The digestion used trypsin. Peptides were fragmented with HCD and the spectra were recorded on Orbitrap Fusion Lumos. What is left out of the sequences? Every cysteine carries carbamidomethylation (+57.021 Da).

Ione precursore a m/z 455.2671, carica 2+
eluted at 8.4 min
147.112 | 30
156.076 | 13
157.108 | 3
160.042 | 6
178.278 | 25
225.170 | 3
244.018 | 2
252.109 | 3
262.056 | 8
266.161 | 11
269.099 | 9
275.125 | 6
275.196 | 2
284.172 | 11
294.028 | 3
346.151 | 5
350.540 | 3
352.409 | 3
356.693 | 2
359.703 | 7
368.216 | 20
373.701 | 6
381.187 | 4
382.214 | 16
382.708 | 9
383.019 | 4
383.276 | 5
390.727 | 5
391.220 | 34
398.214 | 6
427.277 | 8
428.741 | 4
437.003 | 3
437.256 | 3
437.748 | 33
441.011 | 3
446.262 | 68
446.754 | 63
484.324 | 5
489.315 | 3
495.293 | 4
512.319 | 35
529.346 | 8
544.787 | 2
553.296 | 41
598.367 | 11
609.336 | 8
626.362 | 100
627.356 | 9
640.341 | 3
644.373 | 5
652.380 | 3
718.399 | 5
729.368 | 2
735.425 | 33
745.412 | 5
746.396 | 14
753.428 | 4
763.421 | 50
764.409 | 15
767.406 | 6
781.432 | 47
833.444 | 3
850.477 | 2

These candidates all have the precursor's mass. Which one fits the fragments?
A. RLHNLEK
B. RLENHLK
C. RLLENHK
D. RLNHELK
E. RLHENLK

RLLENHK, candidate C.

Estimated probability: 99%
Peak labels: y(1) 147.112 | NH internal 252.109 | y(2)-18 266.161 | y(2) 284.172 | b(6)-17^2 373.701 | y(3)-17 381.187 | b(6)^2 382.214 | b(3) 383.276 | y(3) 398.214 | prec-18^2 446.262 | prec-17^2 446.754 | a(4) 484.324 | b(4)-17 495.293 | b(4) 512.319 | a(5) 598.367 | b(5)-17 609.336 | b(5) 626.362 | y(5) 640.341 | a(6) 735.425 | b(6)-18 745.412 | b(6)-17 746.396 | y(6) 753.428 | b(6) 763.421